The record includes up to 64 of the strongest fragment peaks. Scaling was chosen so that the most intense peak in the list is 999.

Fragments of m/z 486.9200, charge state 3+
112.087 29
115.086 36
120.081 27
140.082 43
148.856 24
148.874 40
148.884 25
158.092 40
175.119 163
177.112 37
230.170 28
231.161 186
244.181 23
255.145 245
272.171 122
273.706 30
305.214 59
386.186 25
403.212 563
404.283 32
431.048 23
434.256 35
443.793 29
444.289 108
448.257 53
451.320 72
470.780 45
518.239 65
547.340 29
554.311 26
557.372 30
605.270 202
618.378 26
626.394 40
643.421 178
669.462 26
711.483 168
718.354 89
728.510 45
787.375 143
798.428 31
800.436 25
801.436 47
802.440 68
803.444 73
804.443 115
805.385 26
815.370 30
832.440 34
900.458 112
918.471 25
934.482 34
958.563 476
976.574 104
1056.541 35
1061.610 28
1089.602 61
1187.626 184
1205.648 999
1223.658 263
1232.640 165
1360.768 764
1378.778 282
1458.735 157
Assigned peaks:
- y1+ +R, 175.12
- y2+ +P, 272.17
- y3+ +M, 403.21
- y4+ +D, 518.24
- y5+ +S, 605.27
- y6+ +L, 718.35
- b1++ +[TMTpro]-R, 231.16
- b6+, 1056.54
- y1-NH3+, 158.09
- y2-NH3+, 255.15
- y3-NH3+, 386.19
- y7-H3PO4+, 787.38
- y8-H3PO4+, 900.46
- b2-NH3+, 557.37
- b3-H3PO4+, 643.42
- b6-H3PO4+, 958.56
- b7-H3PO4+, 1089.60
- precursor+, 1458.74
- immonium R-NH3, 112.09
- intact tag, 305.21
Assignment: [TMTpro]-RIS[Phospho]LSDMPR
Confidence: 99%
Alternatives: n/a
Cleavages seen: 7 of 8
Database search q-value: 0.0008
Precursor neutral mass: 1457.738 Da

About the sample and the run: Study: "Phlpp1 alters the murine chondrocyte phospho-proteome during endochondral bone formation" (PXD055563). organism=Mus musculus. Proteolysis was carried out with trypsin. MS instrument: Orbitrap Fusion Lumos.